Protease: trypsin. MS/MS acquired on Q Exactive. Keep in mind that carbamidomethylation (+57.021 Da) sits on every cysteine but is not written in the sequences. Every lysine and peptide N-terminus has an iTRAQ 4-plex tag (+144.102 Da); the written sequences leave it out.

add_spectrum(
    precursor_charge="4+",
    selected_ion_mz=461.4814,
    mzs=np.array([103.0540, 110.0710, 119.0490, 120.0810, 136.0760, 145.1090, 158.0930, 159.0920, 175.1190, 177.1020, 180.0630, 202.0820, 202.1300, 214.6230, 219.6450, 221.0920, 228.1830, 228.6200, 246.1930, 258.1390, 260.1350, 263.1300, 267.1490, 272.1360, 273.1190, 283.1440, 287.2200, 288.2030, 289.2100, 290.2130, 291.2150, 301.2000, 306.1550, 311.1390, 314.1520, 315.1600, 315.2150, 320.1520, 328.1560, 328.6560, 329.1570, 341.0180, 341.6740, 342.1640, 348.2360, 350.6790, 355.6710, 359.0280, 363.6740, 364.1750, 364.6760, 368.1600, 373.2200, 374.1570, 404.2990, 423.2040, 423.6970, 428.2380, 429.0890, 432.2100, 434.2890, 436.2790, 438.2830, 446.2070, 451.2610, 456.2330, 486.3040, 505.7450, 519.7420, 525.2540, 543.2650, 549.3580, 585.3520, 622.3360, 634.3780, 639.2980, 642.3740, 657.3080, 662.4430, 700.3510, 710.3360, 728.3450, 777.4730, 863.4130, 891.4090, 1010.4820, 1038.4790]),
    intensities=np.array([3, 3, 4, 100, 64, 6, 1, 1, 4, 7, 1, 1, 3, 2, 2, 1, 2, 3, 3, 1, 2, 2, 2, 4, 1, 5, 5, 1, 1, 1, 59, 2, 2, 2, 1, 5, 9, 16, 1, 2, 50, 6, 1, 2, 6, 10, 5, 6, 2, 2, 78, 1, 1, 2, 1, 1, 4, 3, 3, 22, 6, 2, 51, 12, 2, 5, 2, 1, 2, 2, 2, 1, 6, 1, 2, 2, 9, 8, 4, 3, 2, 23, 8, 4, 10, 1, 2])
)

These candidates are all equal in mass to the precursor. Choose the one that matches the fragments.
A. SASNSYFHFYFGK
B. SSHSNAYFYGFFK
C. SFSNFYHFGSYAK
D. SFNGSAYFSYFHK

(B)
Matching b and y ions: 4 for A, 17 for B, 1 for C and 1 for D.

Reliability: very strong, 99%
Peaks accounted for:
110.0710: Imm-H
120.0810: Imm-F
136.0760: Imm-Y
145.1090: intact tag
202.0820: SN internal
219.6450: y2^2
221.0920: YG internal
228.6200: b3^2
263.1300: b4-H2O^2
272.1360: b4^2
273.1190: SNA internal
283.1440: YF-CO internal
291.2150: y1
311.1390: YF internal
320.1520: b5-H2O^2
329.1570: b5^2
355.6710: b6-H2O^2
364.6760: b6^2
368.1600: FYG internal
428.2380: a3
438.2830: y2
446.2070: b7^2
456.2330: b3
519.7420: b8^2
525.2540: b4-H2O
543.2650: b4
585.3520: y3
639.2980: b5-H2O
642.3740: y4
657.3080: b5
700.3510: a6
710.3360: b6-H2O
728.3450: b6
863.4130: a7
891.4090: b7
1010.4820: a8
1038.4790: b8